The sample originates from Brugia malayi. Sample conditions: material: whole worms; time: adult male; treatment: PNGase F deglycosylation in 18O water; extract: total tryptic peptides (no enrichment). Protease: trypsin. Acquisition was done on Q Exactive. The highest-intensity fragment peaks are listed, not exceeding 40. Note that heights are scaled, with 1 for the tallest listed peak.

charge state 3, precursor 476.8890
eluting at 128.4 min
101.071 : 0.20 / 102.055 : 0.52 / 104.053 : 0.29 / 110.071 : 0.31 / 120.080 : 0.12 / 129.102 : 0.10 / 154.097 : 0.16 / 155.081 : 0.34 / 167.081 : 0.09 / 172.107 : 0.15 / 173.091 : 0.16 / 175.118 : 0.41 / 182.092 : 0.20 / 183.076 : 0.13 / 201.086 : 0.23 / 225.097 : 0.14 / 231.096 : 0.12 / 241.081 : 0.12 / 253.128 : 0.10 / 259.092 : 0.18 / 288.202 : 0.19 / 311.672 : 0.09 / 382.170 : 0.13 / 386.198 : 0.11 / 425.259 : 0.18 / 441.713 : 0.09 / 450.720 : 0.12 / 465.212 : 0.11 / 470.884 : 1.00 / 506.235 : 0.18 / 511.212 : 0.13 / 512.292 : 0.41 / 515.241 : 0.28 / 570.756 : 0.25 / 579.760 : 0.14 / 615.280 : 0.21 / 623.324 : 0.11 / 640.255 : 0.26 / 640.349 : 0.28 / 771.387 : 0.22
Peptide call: QAAEEEMQSHLR (very high)
Modifications: none
Calculated monoisotopic mass: 1427.6463 Da
Explained intensity: 89%
Backbone bonds with an ion: 10 of 11
Source protein: ATP synthase-coupling factor 6, mitochondrial (Bma-atp-4, A0A0J9XN77)
Ion assignments:
101.071 → a(1)
102.055 → imm. E
104.053 → imm. M
110.071 → imm. H
172.107 → a(2)
173.091 → AE-CO internal
175.118 → y(1)
182.092 → b(2)-H2O
183.076 → b(2)-NH3
201.086 → AE internal
225.097 → SH internal
231.096 → EE-CO internal
241.081 → EE-H2O internal
253.128 → b(3)-H2O
259.092 → EE internal
288.202 → y(2)
311.672 → y(5)-H2O 2+
382.170 → b(4)-H2O
386.198 → y(6) 2+
425.259 → y(3)
441.713 → y(7)-H2O 2+
450.720 → y(7) 2+
470.884 → p-H2O 3+
506.235 → y(8)-H2O 2+
511.212 → b(5)-H2O
512.292 → y(4)
515.241 → y(8) 2+
570.756 → y(9)-H2O 2+
579.760 → y(9) 2+
615.280 → y(10) 2+
623.324 → y(5)-NH3
640.255 → b(6)-H2O
640.349 → y(5)
771.387 → y(6)